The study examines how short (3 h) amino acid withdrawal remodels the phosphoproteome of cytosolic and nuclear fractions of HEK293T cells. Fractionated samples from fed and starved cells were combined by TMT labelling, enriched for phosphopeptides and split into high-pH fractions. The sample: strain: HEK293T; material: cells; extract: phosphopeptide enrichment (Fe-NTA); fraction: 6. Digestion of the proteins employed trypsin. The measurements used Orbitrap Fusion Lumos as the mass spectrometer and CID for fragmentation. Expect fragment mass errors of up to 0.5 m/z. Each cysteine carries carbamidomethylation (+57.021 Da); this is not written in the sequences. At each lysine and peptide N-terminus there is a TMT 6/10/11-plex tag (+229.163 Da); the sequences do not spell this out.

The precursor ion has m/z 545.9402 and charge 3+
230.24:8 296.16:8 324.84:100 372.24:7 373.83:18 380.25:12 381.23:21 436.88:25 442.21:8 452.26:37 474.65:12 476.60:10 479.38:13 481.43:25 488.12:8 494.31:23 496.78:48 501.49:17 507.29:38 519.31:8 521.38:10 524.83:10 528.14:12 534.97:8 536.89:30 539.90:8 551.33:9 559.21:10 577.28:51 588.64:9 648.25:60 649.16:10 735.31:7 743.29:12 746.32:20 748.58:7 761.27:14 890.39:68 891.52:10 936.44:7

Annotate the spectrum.
746.32: y(6) | 373.83: y(6)++ | 577.28: b(3) | 761.27: b(5) | 890.39: b(6) | 494.31: b(7)++ | 648.25: b(10)++ | 452.26: y(4)-H3PO4 | 551.33: y(5)-H3PO4 | 521.38: y(9)-H2O++ | 559.21: b(3)-H2O | 743.29: b(5)-H2O | 436.88: b(6)-H2O++ | 534.97: b(8)-H2O++ | 381.23: y(3)-H3PO4 or b(5)++ | 481.43: y(9)-H3PO4++ or y(8)++ | 539.90: prec-H2O+++ | 891.52: b(6) iso1

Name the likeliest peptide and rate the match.
FVTPSEPVAHS[+79.9663]R
Estimated probability: 99%

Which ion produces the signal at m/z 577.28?
At m/z 577.28: b(3), corresponding to the first 3 residues (FVT), charge 1+.

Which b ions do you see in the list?
b3, b5, b6, b7 and b10.

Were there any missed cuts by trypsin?
No site was missed.

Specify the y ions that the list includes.
y6.